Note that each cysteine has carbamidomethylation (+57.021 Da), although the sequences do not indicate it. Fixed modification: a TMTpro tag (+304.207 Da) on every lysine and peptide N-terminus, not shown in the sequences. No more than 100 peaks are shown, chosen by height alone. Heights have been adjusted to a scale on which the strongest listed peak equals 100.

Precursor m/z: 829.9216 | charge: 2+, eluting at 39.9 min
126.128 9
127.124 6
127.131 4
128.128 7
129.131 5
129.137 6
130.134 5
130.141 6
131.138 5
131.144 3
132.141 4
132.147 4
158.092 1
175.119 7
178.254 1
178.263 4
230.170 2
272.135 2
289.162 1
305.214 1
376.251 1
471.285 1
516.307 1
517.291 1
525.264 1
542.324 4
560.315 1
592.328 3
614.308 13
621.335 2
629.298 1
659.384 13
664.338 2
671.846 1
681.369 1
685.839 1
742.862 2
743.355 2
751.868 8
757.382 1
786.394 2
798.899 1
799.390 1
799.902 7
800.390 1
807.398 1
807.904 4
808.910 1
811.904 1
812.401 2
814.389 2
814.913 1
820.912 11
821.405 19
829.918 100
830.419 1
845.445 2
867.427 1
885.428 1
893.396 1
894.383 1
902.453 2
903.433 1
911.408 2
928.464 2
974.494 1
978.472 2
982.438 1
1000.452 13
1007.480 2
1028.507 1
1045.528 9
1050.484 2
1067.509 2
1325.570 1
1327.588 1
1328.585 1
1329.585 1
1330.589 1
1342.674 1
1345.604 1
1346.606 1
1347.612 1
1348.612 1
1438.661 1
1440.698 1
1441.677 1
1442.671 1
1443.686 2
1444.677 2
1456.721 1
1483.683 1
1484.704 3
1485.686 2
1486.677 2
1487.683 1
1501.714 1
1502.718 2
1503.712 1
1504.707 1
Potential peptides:
1. ATDAEADVASLNR with a sodium ion in place of a proton (+21.982 Da); the site is not settled (prob. 0.90)
Fragment ions: {"126.128": "reporter ion", "127.124": "reporter ion", "127.131": "reporter ion", "128.128": "reporter ion", "129.131": "reporter ion", "129.137": "reporter ion", "130.134": "reporter ion", "130.141": "reporter ion", "131.138": "reporter ion", "131.144": "reporter ion", "132.141": "reporter ion", "132.147": "reporter ion", "158.092": "y1-NH3+", "175.119": "y1+", "272.135": "y2-NH3+", "289.162": "y2+", "305.214": "tag ion", "376.251": "b1+", "560.315": "y5+", "614.308": "b3+", "659.384": "y6+", "757.382": "y7-NH3+", "786.394": "a5+", "814.389": "b5+", "820.912": "parent-H2O++", "821.405": "parent-NH3++", "829.918": "parent++", "830.419": "parent++ M+1", "845.445": "y8+", "885.428": "b6+", "974.494": "y9+", "982.438": "b7-H2O+", "1000.452": "b7+", "1028.507": "y10-NH3+", "1045.528": "y10+", "1456.721": "a12+", "1484.704": "b12+"}

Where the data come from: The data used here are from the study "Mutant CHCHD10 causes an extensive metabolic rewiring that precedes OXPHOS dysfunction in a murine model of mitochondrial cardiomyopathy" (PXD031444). The analysed material came from Mus musculus. Sample conditions: material: heart. The peptides result from digestion with trypsin. Acquisition details: instrument Orbitrap Fusion Lumos, fragmentation HCD.